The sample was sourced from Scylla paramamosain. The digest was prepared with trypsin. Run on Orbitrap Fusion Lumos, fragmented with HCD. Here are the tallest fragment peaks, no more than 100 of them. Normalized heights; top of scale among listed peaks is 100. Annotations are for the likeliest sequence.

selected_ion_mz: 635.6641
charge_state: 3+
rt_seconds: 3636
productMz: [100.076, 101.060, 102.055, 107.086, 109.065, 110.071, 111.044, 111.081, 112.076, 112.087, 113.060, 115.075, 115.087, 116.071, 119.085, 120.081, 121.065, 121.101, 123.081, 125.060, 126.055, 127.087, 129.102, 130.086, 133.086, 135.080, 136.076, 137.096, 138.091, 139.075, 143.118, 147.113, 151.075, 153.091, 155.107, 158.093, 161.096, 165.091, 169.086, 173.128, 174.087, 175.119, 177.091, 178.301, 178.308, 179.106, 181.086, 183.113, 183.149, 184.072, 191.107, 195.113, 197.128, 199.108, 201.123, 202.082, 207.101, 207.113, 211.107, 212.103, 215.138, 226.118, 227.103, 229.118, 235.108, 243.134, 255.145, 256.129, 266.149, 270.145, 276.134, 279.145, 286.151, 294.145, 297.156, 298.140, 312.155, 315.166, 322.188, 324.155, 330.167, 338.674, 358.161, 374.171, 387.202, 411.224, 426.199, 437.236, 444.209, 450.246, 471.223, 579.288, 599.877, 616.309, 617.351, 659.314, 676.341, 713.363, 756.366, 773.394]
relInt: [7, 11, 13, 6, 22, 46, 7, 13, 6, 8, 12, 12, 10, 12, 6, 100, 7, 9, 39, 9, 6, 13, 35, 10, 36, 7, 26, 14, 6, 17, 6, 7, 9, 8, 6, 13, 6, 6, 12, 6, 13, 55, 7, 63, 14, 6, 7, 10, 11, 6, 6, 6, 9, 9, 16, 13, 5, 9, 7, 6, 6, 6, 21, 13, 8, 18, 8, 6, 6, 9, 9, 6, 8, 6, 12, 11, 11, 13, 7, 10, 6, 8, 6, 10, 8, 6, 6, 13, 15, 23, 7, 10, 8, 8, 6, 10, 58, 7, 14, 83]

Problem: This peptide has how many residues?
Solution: Residue count: 16.

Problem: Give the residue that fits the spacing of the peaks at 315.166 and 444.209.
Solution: With a residue mass of 129.043, glutamate (E) matches the gap of 129.043.

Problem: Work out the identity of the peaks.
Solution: y1 = 175.12 | y3 = 450.25 | y4 = 579.29 | y5 = 676.34 | y5^2+ = 338.67 | y6 = 773.39 | y6^2+ = 387.20 | b2 = 202.08 | b3 = 315.17 | b4 = 444.21 | y1-NH3 = 158.09 | y2-NH3 = 286.15 | y5-NH3 = 659.31 | y6-NH3 = 756.37 | b2-H2O = 184.07 | b3-H2O = 297.16 | b3-NH3 = 298.14 | b4-H2O = 426.20 | a2 = 174.09 | int. SIE-H2O = 312.16 | int. PPE = 324.16 | int. SIE = 330.17 | int. EVE = 358.16 | int. PEF = 374.17 | int. LPPE = 437.24 | int. PPEF = 471.22 | imm. E = 102.06 | imm. R-NH3 = 112.09 | imm. F = 120.08

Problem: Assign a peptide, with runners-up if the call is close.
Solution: NSIEVELSFLPPEFQR - 99%